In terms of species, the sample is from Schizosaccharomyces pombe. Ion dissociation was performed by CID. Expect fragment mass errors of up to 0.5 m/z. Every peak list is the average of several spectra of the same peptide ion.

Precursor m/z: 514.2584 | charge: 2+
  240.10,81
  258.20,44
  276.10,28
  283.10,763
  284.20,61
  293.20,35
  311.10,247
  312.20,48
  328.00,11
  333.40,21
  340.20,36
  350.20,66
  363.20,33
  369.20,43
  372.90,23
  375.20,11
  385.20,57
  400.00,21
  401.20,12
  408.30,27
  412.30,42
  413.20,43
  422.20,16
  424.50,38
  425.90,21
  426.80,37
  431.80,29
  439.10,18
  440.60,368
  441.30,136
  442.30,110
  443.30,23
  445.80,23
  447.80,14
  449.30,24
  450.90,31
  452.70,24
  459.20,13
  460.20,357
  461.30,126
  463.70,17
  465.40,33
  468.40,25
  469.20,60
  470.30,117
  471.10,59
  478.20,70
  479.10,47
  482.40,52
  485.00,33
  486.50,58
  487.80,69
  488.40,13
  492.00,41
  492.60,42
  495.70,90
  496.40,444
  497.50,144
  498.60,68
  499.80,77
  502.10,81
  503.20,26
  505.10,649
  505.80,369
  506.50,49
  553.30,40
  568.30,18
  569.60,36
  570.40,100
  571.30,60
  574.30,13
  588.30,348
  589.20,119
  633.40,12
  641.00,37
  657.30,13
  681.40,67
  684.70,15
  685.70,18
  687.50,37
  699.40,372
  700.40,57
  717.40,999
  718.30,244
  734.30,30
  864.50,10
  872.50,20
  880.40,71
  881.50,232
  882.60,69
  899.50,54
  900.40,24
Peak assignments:
- y2+, 276.10
- a2+, 283.10
- b2+, 311.10
- y3+, 363.20
- y7++, 440.60
- y4+, 460.20
- y4+ isotope, 461.30
- parent-H2O++, 505.10
- y5+, 588.30
- y5+ isotope, 589.20
- y6+, 717.40
- y6+ isotope, 718.30
- b6-H2O+, 734.30
- y7+, 880.40
- b7+, 881.50
- b7+ isotope, 882.60
Proposed sequence: FYEKPSEK - 0.99
Modified residues: none
Chemical formula: C48H70N10O15
Monoisotopic mass: 1026.5022 Da
Intensity explained: 52%
Cleavages seen: 7 of 7
Organism: Schizosaccharomyces pombe
Residues whose order the peaks leave open: none